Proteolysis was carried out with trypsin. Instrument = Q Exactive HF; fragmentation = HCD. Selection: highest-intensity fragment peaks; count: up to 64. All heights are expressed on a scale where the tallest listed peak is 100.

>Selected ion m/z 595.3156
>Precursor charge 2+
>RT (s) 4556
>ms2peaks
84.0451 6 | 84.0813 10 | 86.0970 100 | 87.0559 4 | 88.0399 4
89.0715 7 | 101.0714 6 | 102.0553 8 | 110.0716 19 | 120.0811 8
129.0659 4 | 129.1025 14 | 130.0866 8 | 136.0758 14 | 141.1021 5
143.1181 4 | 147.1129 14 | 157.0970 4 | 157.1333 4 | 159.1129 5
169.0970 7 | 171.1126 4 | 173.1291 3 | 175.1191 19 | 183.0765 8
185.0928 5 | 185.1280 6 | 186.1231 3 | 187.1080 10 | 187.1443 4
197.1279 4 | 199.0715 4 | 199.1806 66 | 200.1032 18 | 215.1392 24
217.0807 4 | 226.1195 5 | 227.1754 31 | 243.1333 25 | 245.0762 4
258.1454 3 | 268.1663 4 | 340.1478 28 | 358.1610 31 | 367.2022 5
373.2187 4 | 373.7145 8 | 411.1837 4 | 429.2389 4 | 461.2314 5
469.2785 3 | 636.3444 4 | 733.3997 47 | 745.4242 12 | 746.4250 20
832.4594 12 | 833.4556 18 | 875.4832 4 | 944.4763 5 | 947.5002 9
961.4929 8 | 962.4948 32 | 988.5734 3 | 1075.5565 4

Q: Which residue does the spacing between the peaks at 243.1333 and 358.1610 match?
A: Delta = 115.0277; match: aspartate (D) (residue mass 115.0269).

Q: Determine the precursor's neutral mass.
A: 1188.617 Da, found by subtracting 1.00728 from the m/z and multiplying the difference by 2.

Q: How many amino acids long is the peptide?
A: A total of 10 residues.

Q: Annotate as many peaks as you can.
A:
175.1191  y1
636.3444  y5
733.3997  y6
367.2022  y6++
832.4594  y7
947.5002  y8
243.1333  b2
358.1610  b3
340.1478  b3-H2O
215.1392  a2
141.1021  int PA-CO
143.1181  int AV-CO
169.0970  int PA
171.1126  int AV
197.1279  int VP
217.0807  int ED-CO
245.0762  int ED
268.1663  int VPA
84.0451  E-H2O immonium
86.0970  L/I immonium
88.0399  D immonium
101.0714  Q immonium
102.0553  E immonium
136.0758  Y immonium

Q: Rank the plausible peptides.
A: LEDVPAVYQR
Match confidence: 0.99
Competing matches: nothing close